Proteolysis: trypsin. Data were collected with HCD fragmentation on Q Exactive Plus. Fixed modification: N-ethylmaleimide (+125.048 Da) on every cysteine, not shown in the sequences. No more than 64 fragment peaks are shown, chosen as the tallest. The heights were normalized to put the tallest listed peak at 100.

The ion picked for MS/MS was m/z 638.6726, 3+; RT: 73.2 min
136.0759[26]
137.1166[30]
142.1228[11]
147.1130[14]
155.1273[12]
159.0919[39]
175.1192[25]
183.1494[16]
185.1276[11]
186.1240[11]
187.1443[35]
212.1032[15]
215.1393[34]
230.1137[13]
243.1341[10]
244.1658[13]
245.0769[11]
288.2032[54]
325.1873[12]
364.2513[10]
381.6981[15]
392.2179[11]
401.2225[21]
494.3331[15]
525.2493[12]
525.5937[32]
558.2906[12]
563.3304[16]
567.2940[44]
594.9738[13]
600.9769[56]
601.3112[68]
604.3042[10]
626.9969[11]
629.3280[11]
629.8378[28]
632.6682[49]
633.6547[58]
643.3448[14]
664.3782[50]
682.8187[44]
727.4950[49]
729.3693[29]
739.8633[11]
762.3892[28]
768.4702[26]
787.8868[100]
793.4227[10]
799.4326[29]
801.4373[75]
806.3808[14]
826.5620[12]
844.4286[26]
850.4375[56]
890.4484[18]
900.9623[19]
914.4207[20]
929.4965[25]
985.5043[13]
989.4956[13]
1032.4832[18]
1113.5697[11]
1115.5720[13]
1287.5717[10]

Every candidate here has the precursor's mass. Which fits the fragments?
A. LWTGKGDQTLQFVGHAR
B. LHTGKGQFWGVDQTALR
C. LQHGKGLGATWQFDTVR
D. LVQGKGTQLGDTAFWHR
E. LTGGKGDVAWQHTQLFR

The answer is E, LTGGKGDVAWQHTQLFR. b and y ions matched: 4 for A, 3 for B, 2 for C, 2 for D and 18 for E.

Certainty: confident
Interpreted peaks:
175.1192: y1
563.3304: y4
664.3782: y5
801.4373: y6
401.2225: y6^2
929.4965: y7
1115.5720: y8
558.2906: y8^2
643.3448: y10^2
729.3693: y12^2
793.4227: y13^2
850.4375: y15^2
567.2940: y15^3
900.9623: y16^2
600.9769: y16^3
215.1393: b2
629.3280: b7
799.4326: b9
985.5043: b10
1113.5697: b11
392.2179: y6-18^2
187.1443: a2
244.1658: a3
632.6682: parent-18^3
159.0919: W immonium
601.3112: y16^3+i